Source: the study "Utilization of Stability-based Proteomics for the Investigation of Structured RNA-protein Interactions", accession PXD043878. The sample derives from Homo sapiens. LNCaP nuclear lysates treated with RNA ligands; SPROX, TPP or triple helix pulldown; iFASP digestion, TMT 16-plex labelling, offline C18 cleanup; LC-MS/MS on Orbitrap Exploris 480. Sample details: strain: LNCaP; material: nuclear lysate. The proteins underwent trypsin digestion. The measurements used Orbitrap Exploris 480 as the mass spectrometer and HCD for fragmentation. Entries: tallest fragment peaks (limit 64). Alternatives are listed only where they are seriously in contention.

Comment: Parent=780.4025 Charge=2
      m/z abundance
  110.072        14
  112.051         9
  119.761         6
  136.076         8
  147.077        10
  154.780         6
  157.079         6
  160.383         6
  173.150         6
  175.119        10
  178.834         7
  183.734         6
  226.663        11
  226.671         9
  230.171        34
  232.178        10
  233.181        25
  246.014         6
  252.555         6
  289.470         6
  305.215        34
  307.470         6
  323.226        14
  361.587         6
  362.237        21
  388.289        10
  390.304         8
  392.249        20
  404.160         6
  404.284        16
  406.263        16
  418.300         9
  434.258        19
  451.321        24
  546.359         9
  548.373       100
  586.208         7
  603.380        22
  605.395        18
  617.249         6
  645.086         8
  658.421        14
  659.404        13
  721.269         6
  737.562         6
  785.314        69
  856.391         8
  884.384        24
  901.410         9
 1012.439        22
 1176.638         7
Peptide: (tmtpro)-EC(mmts)SDVQPK(tmtpro) (fairly confident)
Calculated monoisotopic mass: 1558.7980 Da; Share of listed intensity explained: 45%; Bond coverage: 5 of 7; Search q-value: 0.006; Taxon: Homo sapiens; Measured neutral mass: 1558.790 Da; Residues whose order the peaks leave open: C2-D4
Identified fragments:
y1: 451.321
y2: 548.373
b1: 434.258
b4: 785.314
b5: 884.384
b6: 1012.439
y3-18: 658.421
y3-17: 659.404
a1: 406.263
a5: 856.391
intact tag: 305.215